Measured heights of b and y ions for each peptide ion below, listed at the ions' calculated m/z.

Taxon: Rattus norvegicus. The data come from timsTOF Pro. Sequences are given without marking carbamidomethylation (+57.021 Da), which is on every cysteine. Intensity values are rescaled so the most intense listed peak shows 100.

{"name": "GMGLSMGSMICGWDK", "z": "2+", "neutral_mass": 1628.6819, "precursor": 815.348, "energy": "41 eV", "mz": [246.091,359.175,446.207,505.241,577.247,634.269,665.271,721.301,778.355,852.341,909.396,965.425,996.428,1053.449,1125.456,1184.490,1271.522,1384.606], "i": [48,45,17,100,54,15,43,34,43,51,15,16,38,62,25,43,22,22], "label": ["b3","b4","b5","y4","b6","b7","y5","b8","y6","b9","y7","b10","y8","y9","b11","y10","y11","y12"]}

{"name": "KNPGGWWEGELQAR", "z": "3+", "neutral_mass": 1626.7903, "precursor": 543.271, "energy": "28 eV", "mz": [487.299,616.296,616.341,640.320,673.363,802.405,826.399,988.485,1012.464], "i": [99,94,36,100,62,51,48,62,48], "label": ["y4","y10^2","y5","b6","y6","y7","b7","y8","b9"]}

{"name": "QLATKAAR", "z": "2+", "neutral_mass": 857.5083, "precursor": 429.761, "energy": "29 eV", "mz": [242.150,317.193,445.288,546.336,617.373,684.404,730.457], "i": [38,44,64,43,100,17,29], "label": ["b2","y3","y4","y5","y6","b7","y7"]}

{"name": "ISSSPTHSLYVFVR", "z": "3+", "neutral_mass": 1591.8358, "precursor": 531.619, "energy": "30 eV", "mz": [510.785,609.835,683.388,696.867,740.383,796.472,883.504,1020.562], "i": [100,80,67,86,89,27,24,38], "label": ["y8^2","y10^2","y5","y12^2","y13^2","y6","y7","y8"]}

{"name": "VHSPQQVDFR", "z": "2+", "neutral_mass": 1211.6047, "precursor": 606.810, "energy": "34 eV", "mz": [237.135,322.187,324.167,536.283,549.278,677.337,776.405,792.400,889.453,891.432,976.485], "i": [39,21,49,10,25,26,39,24,35,36,100], "label": ["b2","y2","b3","y4","b5","b6","b7","y6","y7","b8","y8"]}

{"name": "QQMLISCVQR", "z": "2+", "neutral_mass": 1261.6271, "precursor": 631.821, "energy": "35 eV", "mz": [402.246,501.249,562.277,649.309,762.393,875.477,1006.517], "i": [97,76,95,55,63,100,39], "label": ["y3","b4","y4","y5","y6","y7","y8"]}

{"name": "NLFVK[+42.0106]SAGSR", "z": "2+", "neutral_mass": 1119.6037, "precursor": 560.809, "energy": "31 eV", "mz": [228.134,262.151,319.172,375.203,390.210,474.271,477.242,644.377,647.347,731.409,746.416,859.467,893.484,1006.568], "i": [18,16,32,54,20,25,38,11,100,5,92,11,71,7], "label": ["b2","y2","y3","b3","y4","b4","y5","b5","y6","b6","y7","b8","y8","y9"]}